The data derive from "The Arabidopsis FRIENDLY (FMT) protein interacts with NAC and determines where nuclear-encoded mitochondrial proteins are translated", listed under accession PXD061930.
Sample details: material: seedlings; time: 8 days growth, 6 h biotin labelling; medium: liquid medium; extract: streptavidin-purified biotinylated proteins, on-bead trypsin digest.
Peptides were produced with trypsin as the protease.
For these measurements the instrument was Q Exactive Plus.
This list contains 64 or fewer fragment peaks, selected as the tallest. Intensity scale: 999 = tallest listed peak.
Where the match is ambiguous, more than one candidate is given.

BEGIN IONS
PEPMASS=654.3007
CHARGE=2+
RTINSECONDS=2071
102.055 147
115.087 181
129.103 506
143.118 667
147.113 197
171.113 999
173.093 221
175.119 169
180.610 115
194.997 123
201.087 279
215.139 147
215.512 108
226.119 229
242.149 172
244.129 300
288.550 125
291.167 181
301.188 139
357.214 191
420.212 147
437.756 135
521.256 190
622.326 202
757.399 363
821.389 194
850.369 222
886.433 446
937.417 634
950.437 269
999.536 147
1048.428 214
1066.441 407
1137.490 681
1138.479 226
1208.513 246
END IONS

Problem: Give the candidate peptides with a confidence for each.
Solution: VAAESN(+0.98)DVTEGSK
Certainty: 0.95

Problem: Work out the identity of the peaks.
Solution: 102.055: imm(E), 129.103: y1-H2O, 143.118: a2, 147.113: y1, 171.113: b2, 173.093: internal AE-CO, 201.087: internal AE, 242.149: b3, 291.167: y3, 420.212: y4, 521.256: y5, 850.369: y8, 937.417: y9, 1048.428: y10-H2O, 1066.441: y10, 1137.490: y11, 1208.513: y12

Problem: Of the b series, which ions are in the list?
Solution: b2 and b3.